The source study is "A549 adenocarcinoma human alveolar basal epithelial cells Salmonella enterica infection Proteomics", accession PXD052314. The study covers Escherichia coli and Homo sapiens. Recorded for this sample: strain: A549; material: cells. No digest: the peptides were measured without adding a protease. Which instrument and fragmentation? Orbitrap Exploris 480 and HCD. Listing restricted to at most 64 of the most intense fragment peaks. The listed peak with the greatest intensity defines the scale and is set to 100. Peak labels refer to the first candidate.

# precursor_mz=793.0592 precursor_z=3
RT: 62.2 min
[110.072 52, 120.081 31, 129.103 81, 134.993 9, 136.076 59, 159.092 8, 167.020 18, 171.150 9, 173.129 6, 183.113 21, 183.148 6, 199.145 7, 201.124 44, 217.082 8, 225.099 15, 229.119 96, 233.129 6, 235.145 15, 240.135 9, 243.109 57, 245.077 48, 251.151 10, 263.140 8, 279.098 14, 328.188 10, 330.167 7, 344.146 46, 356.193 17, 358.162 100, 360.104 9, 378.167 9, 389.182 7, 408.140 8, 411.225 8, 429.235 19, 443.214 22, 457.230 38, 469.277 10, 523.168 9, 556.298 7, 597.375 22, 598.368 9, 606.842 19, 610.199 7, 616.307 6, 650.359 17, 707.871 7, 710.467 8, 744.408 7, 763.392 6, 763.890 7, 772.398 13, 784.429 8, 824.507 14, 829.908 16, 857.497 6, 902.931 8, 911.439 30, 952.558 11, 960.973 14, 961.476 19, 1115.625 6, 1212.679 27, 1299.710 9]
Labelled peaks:
243.11,y2
356.19,y3
469.28,y4
235.15,y4²⁺
597.38,y5
824.51,y7
952.56,y8
1115.63,y9
1212.68,y10
606.84,y10²⁺
1299.71,y11
650.36,y11²⁺
707.87,y12²⁺
772.40,y13²⁺
829.91,y14²⁺
911.44,y15²⁺
960.97,y16²⁺
229.12,b2
358.16,b3
457.23,b4
556.30,b5
225.10,y2-H2O
763.39,y13-H2O²⁺
902.93,y15-NH3²⁺
201.12,a2
330.17,a3
429.24,a4
171.15,int VV-CO
199.15,int VV
217.08,int DE-CO
245.08,int DE
251.15,int LH
263.14,int VY
279.10,int YD
328.19,int EVV
344.15,int DEV
360.10,int DED
378.17,int VYD
389.18,int PYQ
408.14,int YDE
443.21,int DEVV
523.17,int YDED
616.31,int PYQNI
744.41,int PYQNIK
110.07,imm. H
136.08,imm. Y
763.89,y13-H2O²⁺ isotope
961.48,y16²⁺ isotope
Putative peptide: IDEVVYDEDSPYQNIKILHS
Certainty: secure, 99%
Runners-up: none in contention
Modified residues: none
Formula: C106H161N25O37
Intensity explained: 81%
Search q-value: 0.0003
Protein match: Spermine synthase (SMS, P52788)
Residues: 136-155
Stretches of unproven order: I1-D2, N14-I15, H19-S20